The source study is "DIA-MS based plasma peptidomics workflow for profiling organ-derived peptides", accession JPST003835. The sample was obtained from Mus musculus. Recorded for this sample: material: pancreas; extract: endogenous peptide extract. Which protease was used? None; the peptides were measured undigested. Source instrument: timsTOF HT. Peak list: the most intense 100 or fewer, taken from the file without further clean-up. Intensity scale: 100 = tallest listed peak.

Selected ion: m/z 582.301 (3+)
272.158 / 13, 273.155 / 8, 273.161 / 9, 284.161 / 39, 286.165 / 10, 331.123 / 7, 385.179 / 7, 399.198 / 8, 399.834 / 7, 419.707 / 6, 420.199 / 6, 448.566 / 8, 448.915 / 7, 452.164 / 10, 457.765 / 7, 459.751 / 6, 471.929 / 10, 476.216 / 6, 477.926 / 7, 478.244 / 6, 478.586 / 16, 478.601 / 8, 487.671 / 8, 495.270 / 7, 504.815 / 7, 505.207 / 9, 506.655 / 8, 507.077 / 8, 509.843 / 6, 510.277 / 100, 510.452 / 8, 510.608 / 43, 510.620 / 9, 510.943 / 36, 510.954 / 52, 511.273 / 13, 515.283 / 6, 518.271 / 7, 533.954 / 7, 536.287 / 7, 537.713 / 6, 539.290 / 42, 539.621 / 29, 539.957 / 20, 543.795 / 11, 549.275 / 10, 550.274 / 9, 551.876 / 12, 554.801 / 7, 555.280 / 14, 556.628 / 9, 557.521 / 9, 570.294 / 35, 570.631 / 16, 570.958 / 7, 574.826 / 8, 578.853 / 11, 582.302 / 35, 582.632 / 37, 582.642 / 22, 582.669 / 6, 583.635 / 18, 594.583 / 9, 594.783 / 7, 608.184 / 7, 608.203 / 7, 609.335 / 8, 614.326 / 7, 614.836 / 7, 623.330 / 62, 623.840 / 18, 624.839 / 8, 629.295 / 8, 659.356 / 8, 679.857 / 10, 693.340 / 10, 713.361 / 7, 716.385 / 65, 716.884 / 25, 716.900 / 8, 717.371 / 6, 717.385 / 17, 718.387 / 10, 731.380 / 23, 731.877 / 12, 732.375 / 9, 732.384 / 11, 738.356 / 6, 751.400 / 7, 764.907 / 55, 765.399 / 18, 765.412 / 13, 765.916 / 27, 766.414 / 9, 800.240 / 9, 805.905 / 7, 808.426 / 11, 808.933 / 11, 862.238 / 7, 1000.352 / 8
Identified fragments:
m/z 284.161: y3
m/z 477.926: y14^3
m/z 478.244: y5
m/z 510.277: y15^3
m/z 510.608: y15^3 iso1
m/z 510.943: y15^3 iso2
m/z 511.273: y15^3 iso3
m/z 539.290: y16^3
m/z 539.621: y16^3 iso1
m/z 539.957: y16^3 iso2
m/z 549.275: y6
m/z 574.826: y11^2
m/z 582.302: prec^3
m/z 582.632: prec^3 iso1
m/z 582.642: prec^3 iso1
m/z 659.356: y13-NH3^2
m/z 716.385: y14^2
m/z 716.884: y14^2 iso1
m/z 717.385: y14^2 iso2
m/z 731.380: b14^2
m/z 731.877: b14^2 iso1
m/z 732.375: b14^2 iso2
m/z 732.384: b14^2 iso2
m/z 764.907: y15^2
m/z 765.412: y15^2 iso1
m/z 808.426: y16^2
m/z 808.933: y16^2 iso1
Putative peptide: (ac)-SSPPEGKLETKAGHPPA
Conf.: probable
Other contenders: none
Mods: acetylation on the N-terminus
Formula: C76H121N21O26
Calculated monoisotopic mass: 1743.8792 Da
Matched intensity: 48%
Cleavages seen: 7 of 16
Taxon: Mus musculus
Neutral mass: 1743.881 Da
Order not shown by the fragments: P4-G6, K7-K11, G13-H14, P15-A17